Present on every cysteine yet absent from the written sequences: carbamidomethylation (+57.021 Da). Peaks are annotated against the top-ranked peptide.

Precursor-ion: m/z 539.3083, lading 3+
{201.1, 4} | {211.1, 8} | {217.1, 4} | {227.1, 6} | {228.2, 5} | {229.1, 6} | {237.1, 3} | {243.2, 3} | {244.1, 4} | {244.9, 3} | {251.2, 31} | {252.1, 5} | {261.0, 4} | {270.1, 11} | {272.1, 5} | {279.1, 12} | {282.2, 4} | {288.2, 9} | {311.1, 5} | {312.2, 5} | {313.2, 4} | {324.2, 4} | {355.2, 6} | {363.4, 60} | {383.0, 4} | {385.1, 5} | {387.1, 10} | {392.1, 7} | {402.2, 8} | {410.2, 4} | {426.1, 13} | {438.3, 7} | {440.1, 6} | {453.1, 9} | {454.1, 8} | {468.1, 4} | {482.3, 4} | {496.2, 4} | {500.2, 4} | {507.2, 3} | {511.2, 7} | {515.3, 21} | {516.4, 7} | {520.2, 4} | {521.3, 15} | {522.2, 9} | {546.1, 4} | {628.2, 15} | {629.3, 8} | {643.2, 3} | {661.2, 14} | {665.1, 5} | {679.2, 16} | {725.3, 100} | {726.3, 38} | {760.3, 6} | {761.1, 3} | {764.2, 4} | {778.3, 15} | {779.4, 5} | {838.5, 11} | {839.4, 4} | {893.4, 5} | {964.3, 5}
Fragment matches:
ion	m/z
a2	251.2
b2-18	261.0
y2-18	270.1
b2	279.1
y2	288.2
y6(2+)	363.4
b3	392.1
y3	402.2
b4	507.2
y4	515.3
y4 M+1	516.4
y5	628.2
y5 M+1	629.3
b6	679.2
y6	725.3
y6 M+1	726.3
b7-18	760.3
b7-18 M+1	761.1
b7	778.3
b7 M+1	779.4
y7	838.5
y7 M+1	839.4
Peptide: DYIDTAVIPLINIR
ID confidence: almost certain
PTMs: none; Elemental formula: C74H122N18O22; Theoretical neutral mass: 1614.8981 Da; Precursor mass error: +3.1 ppm; Cleavages seen: 10 of 13; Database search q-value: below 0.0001; Measured neutral mass: 1614.903 Da

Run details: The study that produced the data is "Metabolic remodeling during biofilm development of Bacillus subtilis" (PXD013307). Origin (species): Bacillus subtilis subsp. subtilis NCIB 3610 = ATCC 6051 = DSM 10. Sample conditions: strain: NCIB 3610; material: pellicle biofilm cells; time: 28 h. Proteins were digested with trypsin. The data were collected using HCD fragmentation. Fragment m/z values are accurate only to about 0.5.